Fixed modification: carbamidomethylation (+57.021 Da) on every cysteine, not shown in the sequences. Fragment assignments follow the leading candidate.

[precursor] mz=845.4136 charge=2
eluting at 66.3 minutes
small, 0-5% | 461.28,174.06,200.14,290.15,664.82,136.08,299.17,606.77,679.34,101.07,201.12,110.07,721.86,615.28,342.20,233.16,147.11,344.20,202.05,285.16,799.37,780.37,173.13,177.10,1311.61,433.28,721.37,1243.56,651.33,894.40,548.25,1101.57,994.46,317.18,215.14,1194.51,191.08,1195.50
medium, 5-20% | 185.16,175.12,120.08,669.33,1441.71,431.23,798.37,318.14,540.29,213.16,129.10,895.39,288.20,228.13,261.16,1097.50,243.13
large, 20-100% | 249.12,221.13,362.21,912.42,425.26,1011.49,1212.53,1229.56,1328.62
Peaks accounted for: Imm-H 110.07, Imm-F 120.08, y1 175.12, internal-LV-CO 185.16, internal-LV 213.16, a2 221.13, internal-FL-CO 233.16, b2 249.12, internal-FL 261.16, y2 288.20, internal-VW[Dioxidation]-CO 290.15, internal-VW[Dioxidation] 318.14, b3-H2O 344.20, b3 362.21, y3 425.26, internal-LVW[Dioxidation] 431.23, a4 433.28, b4 461.28, y4 540.29, y9-NH3 2+ 606.77, y9 2+ 615.28, y10 2+ 664.82, y5 669.33, b5 679.34, y6-H2O 780.37, y6 798.37, y7-H2O 894.40, y7-NH3 895.39, y7 912.42, y8-NH3 994.46, y8 1011.49, y9-NH3 1212.53, y9 1229.56, y10-NH3 1311.61, y10 1328.62, y11 1441.71
Plausible peptides:
* TFLVW[Dioxidation]VNEEDHLR: 90%
Mods: dioxidation on W5 | Calculated mass: 1688.8158 Da | Precursor error: -1.9 ppm | Explained intensity: 86% | Cleavages seen: 11 of 12 | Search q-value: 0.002 | Protein match: Creatine kinase B-type (CKB, P12277) | Species: Homo sapiens | Precursor neutral mass: 1688.813 Da

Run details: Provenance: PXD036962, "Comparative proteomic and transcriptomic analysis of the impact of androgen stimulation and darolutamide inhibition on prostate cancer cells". Material from Homo sapiens was analysed. Experimental condition: strain: VCaP; material: prostate cancer cell line. Peptides were produced with trypsin as the protease. The spectra come from Q Exactive Plus, and fragmentation was by HCD.